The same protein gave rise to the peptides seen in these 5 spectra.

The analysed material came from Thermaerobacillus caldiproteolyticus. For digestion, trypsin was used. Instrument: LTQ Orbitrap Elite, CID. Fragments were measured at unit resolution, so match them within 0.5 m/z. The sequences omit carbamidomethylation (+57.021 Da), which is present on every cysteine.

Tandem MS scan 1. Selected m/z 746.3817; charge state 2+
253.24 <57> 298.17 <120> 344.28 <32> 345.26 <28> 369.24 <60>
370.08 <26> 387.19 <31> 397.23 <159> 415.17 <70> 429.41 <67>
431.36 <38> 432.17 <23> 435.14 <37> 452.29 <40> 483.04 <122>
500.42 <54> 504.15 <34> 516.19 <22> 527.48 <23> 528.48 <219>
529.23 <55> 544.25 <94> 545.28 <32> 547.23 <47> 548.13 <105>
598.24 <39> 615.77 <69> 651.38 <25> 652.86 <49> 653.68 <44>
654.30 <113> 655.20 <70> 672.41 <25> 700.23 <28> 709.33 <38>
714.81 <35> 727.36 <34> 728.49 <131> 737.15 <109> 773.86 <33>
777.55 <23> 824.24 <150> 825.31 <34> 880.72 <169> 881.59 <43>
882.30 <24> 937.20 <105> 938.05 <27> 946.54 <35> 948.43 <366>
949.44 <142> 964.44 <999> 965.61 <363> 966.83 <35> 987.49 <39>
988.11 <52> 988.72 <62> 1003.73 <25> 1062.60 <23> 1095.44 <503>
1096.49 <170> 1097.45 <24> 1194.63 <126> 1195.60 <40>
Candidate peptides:
1) AILVMPDTM[Oxidation]SLER: confident
Ion assignments:
253.24 <57>[unassigned] 298.17 <120>[b3+] 344.28 <32>[unassigned] 345.26 <28>[unassigned] 369.24 <60>[a4+]
370.08 <26>[unassigned] 387.19 <31>[unassigned] 397.23 <159>[b4+] 415.17 <70>[unassigned] 429.41 <67>[unassigned]
431.36 <38>[unassigned] 432.17 <23>[unassigned] 435.14 <37>[unassigned] 452.29 <40>[unassigned] 483.04 <122>[y8++]
500.42 <54>[a5+] 504.15 <34>[y4+] 516.19 <22>[unassigned] 527.48 <23>[unassigned] 528.48 <219>[b5+]
529.23 <55>[unassigned] 544.25 <94>[unassigned] 545.28 <32>[unassigned] 547.23 <47>[unassigned] 548.13 <105>[y9++]
598.24 <39>[unassigned] 615.77 <69>[unassigned] 651.38 <25>[y5+] 652.86 <49>[unassigned] 653.68 <44>[unassigned]
654.30 <113>[y11++] 655.20 <70>[unassigned] 672.41 <25>[unassigned] 700.23 <28>[unassigned] 709.33 <38>[unassigned]
714.81 <35>[unassigned] 727.36 <34>[unassigned] 728.49 <131>[unassigned] 737.15 <109>[precursor-H2O++] 773.86 <33>[unassigned]
777.55 <23>[unassigned] 824.24 <150>[unassigned] 825.31 <34>[unassigned] 880.72 <169>[unassigned] 881.59 <43>[unassigned]
882.30 <24>[unassigned] 937.20 <105>[unassigned] 938.05 <27>[unassigned] 946.54 <35>[unassigned] 948.43 <366>[unassigned]
949.44 <142>[unassigned] 964.44 <999>[y8+] 965.61 <363>[y8+ iso1] 966.83 <35>[unassigned] 987.49 <39>[unassigned]
988.11 <52>[unassigned] 988.72 <62>[unassigned] 1003.73 <25>[unassigned] 1062.60 <23>[unassigned] 1095.44 <503>[y9+]
1096.49 <170>[y9+ iso1] 1097.45 <24>[unassigned] 1194.63 <126>[y10+] 1195.60 <40>[y10+ iso1]

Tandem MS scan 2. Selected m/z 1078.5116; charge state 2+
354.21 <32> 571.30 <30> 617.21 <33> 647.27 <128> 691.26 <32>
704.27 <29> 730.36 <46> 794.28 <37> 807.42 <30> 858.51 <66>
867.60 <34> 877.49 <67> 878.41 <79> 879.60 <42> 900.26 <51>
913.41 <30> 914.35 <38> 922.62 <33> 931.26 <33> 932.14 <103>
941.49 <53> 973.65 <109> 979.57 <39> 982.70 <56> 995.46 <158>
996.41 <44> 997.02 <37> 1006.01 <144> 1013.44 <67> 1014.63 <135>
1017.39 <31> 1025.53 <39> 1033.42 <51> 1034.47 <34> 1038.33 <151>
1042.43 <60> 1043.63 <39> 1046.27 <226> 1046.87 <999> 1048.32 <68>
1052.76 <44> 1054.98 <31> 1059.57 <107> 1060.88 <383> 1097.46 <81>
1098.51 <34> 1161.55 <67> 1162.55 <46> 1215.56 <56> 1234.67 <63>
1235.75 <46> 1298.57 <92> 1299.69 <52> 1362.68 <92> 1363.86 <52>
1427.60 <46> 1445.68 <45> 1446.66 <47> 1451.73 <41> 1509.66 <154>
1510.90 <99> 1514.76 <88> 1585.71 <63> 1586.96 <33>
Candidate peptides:
1) KAEELASEHGYFM[Oxidation]PQQFK: confident
Ion assignments:
354.21 <32>[unassigned] 571.30 <30>[b5+] 617.21 <33>[unassigned] 647.27 <128>[y5+] 691.26 <32>[unassigned]
704.27 <29>[unassigned] 730.36 <46>[unassigned] 794.28 <37>[y6+] 807.42 <30>[unassigned] 858.51 <66>[b8+]
867.60 <34>[unassigned] 877.49 <67>[unassigned] 878.41 <79>[unassigned] 879.60 <42>[unassigned] 900.26 <51>[unassigned]
913.41 <30>[unassigned] 914.35 <38>[unassigned] 922.62 <33>[unassigned] 931.26 <33>[unassigned] 932.14 <103>[b16++]
941.49 <53>[y7+] 973.65 <109>[unassigned] 979.57 <39>[unassigned] 982.70 <56>[unassigned] 995.46 <158>[b9+]
996.41 <44>[b9+ iso1] 997.02 <37>[unassigned] 1006.01 <144>[unassigned] 1013.44 <67>[unassigned] 1014.63 <135>[y17++]
1017.39 <31>[unassigned] 1025.53 <39>[unassigned] 1033.42 <51>[unassigned] 1034.47 <34>[unassigned] 1038.33 <151>[unassigned]
1042.43 <60>[unassigned] 1043.63 <39>[unassigned] 1046.27 <226>[unassigned] 1046.87 <999>[unassigned] 1048.32 <68>[unassigned]
1052.76 <44>[unassigned] 1054.98 <31>[unassigned] 1059.57 <107>[unassigned] 1060.88 <383>[unassigned] 1097.46 <81>[unassigned]
1098.51 <34>[unassigned] 1161.55 <67>[y9+] 1162.55 <46>[y9+ iso1] 1215.56 <56>[b11+] 1234.67 <63>[unassigned]
1235.75 <46>[unassigned] 1298.57 <92>[y10+] 1299.69 <52>[y10+ iso1] 1362.68 <92>[b12+] 1363.86 <52>[b12+ iso1]
1427.60 <46>[y11+] 1445.68 <45>[unassigned] 1446.66 <47>[unassigned] 1451.73 <41>[unassigned] 1509.66 <154>[b13+]
1510.90 <99>[unassigned] 1514.76 <88>[y12+] 1585.71 <63>[y13+] 1586.96 <33>[unassigned]

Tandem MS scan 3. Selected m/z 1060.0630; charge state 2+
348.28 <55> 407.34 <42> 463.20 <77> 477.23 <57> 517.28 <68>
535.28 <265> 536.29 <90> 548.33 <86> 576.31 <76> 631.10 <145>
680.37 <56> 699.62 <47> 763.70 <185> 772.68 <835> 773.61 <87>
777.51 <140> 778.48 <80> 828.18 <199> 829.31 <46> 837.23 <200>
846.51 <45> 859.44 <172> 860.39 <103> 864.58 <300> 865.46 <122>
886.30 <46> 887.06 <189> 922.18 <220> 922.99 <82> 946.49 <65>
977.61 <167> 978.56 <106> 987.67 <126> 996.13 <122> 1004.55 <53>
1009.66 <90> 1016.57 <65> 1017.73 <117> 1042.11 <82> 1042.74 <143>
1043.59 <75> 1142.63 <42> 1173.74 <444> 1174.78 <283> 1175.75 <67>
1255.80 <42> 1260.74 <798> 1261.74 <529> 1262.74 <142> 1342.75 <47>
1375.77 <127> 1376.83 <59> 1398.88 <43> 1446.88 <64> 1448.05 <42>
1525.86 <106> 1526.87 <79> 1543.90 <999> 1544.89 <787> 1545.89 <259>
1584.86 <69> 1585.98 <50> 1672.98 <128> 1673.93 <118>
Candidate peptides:
1) IYAVEPADSPVLSGGKPGPHK: confident
Ion assignments:
348.28 <55>[b3+] 407.34 <42>[unassigned] 463.20 <77>[unassigned] 477.23 <57>[unassigned] 517.28 <68>[y5-H2O+]
535.28 <265>[y5+] 536.29 <90>[y5+ iso1] 548.33 <86>[a5+] 576.31 <76>[b5+] 631.10 <145>[y13++]
680.37 <56>[unassigned] 699.62 <47>[unassigned] 763.70 <185>[y16-H2O++] 772.68 <835>[y16++] 773.61 <87>[unassigned]
777.51 <140>[y8+] 778.48 <80>[y8+ iso1] 828.18 <199>[y17-H2O++] 829.31 <46>[unassigned] 837.23 <200>[y17++]
846.51 <45>[y9-H2O+] 859.44 <172>[b8+] 860.39 <103>[b8+ iso1] 864.58 <300>[y9+] 865.46 <122>[y9+ iso1]
886.30 <46>[unassigned] 887.06 <189>[unassigned] 922.18 <220>[y19++] 922.99 <82>[unassigned] 946.49 <65>[b9+]
977.61 <167>[y10+] 978.56 <106>[y10+ iso1] 987.67 <126>[unassigned] 996.13 <122>[unassigned] 1004.55 <53>[unassigned]
1009.66 <90>[unassigned] 1016.57 <65>[unassigned] 1017.73 <117>[unassigned] 1042.11 <82>[unassigned] 1042.74 <143>[unassigned]
1043.59 <75>[b10+] 1142.63 <42>[b11+] 1173.74 <444>[y12+] 1174.78 <283>[y12+ iso1] 1175.75 <67>[unassigned]
1255.80 <42>[b12+] 1260.74 <798>[y13+] 1261.74 <529>[y13+ iso1] 1262.74 <142>[unassigned] 1342.75 <47>[b13+]
1375.77 <127>[y14+] 1376.83 <59>[y14+ iso1] 1398.88 <43>[unassigned] 1446.88 <64>[y15+] 1448.05 <42>[y15+ iso1]
1525.86 <106>[y16-H2O+] 1526.87 <79>[unassigned] 1543.90 <999>[y16+] 1544.89 <787>[y16+ iso1] 1545.89 <259>[unassigned]
1584.86 <69>[b16+] 1585.98 <50>[b16+ iso1] 1672.98 <128>[y17+] 1673.93 <118>[y17+ iso1]

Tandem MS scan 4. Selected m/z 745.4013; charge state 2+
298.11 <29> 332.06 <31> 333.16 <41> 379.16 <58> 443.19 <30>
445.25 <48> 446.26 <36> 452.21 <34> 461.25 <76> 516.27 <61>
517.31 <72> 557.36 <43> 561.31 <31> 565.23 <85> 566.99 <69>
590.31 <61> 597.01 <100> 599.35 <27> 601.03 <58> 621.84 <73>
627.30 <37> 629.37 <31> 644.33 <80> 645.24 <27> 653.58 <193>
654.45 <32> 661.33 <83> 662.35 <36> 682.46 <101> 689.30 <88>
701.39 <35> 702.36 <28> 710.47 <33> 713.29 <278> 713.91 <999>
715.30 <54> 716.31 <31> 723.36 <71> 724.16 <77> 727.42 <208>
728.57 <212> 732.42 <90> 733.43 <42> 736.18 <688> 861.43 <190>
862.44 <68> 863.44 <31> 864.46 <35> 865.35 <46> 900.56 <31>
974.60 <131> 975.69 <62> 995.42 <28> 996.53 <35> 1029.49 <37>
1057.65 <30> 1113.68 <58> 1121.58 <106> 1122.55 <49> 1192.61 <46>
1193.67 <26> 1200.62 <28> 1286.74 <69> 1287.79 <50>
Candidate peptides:
1) IALAM[Oxidation]IEAAEKEGK: confident
Ion assignments:
298.11 <29>[unassigned] 332.06 <31>[unassigned] 333.16 <41>[y3+] 379.16 <58>[unassigned] 443.19 <30>[y4-H2O+]
445.25 <48>[unassigned] 446.26 <36>[unassigned] 452.21 <34>[unassigned] 461.25 <76>[y4+] 516.27 <61>[b5+]
517.31 <72>[unassigned] 557.36 <43>[unassigned] 561.31 <31>[y10++] 565.23 <85>[unassigned] 566.99 <69>[unassigned]
590.31 <61>[y5+] 597.01 <100>[y11++] 599.35 <27>[unassigned] 601.03 <58>[unassigned] 621.84 <73>[unassigned]
627.30 <37>[unassigned] 629.37 <31>[b6+] 644.33 <80>[y6-NH3+ or y12-H2O++] 645.24 <27>[unassigned] 653.58 <193>[y12++]
654.45 <32>[unassigned] 661.33 <83>[y6+] 662.35 <36>[y6+ iso1] 682.46 <101>[unassigned] 689.30 <88>[y13++]
701.39 <35>[unassigned] 702.36 <28>[unassigned] 710.47 <33>[unassigned] 713.29 <278>[unassigned] 713.91 <999>[unassigned]
715.30 <54>[y7-NH3+] 716.31 <31>[y7-NH3+ iso1] 723.36 <71>[unassigned] 724.16 <77>[unassigned] 727.42 <208>[unassigned]
728.57 <212>[unassigned] 732.42 <90>[y7+] 733.43 <42>[y7+ iso1] 736.18 <688>[precursor-H2O++] 861.43 <190>[y8+]
862.44 <68>[y8+ iso1] 863.44 <31>[unassigned] 864.46 <35>[unassigned] 865.35 <46>[unassigned] 900.56 <31>[b9+]
974.60 <131>[y9+] 975.69 <62>[y9+ iso1] 995.42 <28>[unassigned] 996.53 <35>[unassigned] 1029.49 <37>[b10+]
1057.65 <30>[unassigned] 1113.68 <58>[unassigned] 1121.58 <106>[y10+] 1122.55 <49>[y10+ iso1] 1192.61 <46>[y11+]
1193.67 <26>[y11+ iso1] 1200.62 <28>[unassigned] 1286.74 <69>[b12+] 1287.79 <50>[b12+ iso1]

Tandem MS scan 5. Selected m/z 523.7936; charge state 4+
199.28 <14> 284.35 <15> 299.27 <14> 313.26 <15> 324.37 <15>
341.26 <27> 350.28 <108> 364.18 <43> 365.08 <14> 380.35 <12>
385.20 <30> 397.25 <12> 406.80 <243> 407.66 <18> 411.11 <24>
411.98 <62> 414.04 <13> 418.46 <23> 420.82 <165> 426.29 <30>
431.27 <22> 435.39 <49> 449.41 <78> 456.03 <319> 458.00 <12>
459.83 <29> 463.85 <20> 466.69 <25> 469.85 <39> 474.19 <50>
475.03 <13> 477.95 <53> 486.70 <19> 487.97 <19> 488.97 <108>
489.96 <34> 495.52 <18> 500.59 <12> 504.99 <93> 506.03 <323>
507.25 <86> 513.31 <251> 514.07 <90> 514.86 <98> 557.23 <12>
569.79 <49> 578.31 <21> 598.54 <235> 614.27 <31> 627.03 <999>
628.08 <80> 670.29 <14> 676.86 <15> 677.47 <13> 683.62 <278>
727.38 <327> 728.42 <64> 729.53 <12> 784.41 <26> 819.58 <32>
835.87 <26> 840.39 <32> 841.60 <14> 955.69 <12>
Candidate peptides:
1) AAREEGILGGISSGAAIHAALK: confident
Ion assignments:
199.28 <14>[unassigned] 284.35 <15>[unassigned] 299.27 <14>[unassigned] 313.26 <15>[unassigned] 324.37 <15>[unassigned]
341.26 <27>[unassigned] 350.28 <108>[unassigned] 364.18 <43>[b7++] 365.08 <14>[unassigned] 380.35 <12>[unassigned]
385.20 <30>[y4-NH3+] 397.25 <12>[unassigned] 406.80 <243>[unassigned] 407.66 <18>[unassigned] 411.11 <24>[b4-NH3+]
411.98 <62>[unassigned] 414.04 <13>[unassigned] 418.46 <23>[unassigned] 420.82 <165>[b8++] 426.29 <30>[y9++]
431.27 <22>[unassigned] 435.39 <49>[unassigned] 449.41 <78>[b9++] 456.03 <319>[y15+++] 458.00 <12>[unassigned]
459.83 <29>[unassigned] 463.85 <20>[unassigned] 466.69 <25>[unassigned] 469.85 <39>[y10++] 474.19 <50>[unassigned]
475.03 <13>[unassigned] 477.95 <53>[b10++] 486.70 <19>[unassigned] 487.97 <19>[unassigned] 488.97 <108>[unassigned]
489.96 <34>[unassigned] 495.52 <18>[unassigned] 500.59 <12>[unassigned] 504.99 <93>[unassigned] 506.03 <323>[unassigned]
507.25 <86>[unassigned] 513.31 <251>[y11++] 514.07 <90>[unassigned] 514.86 <98>[unassigned] 557.23 <12>[unassigned]
569.79 <49>[y12++] 578.31 <21>[unassigned] 598.54 <235>[y13++] 614.27 <31>[b6+] 627.03 <999>[y14++]
628.08 <80>[unassigned] 670.29 <14>[unassigned] 676.86 <15>[unassigned] 677.47 <13>[unassigned] 683.62 <278>[y15++]
727.38 <327>[b7+] 728.42 <64>[b7+ iso1] 729.53 <12>[unassigned] 784.41 <26>[unassigned] 819.58 <32>[unassigned]
835.87 <26>[unassigned] 840.39 <32>[b8+] 841.60 <14>[unassigned] 955.69 <12>[unassigned]

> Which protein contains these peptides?
Cysteine synthase (HNR31_003544, A0A7W0BZF2).

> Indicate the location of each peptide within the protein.
IALAMIEAAEKEGK (48-61), AILVMPDTMSLER (91-103), KAEELASEHGYFMPQQFK (129-146), IYAVEPADSPVLSGGKPGPHK (199-219), AAREEGILGGISSGAAIHAALK (255-276).

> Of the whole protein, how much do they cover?
88 of 308 residues; coverage 29%.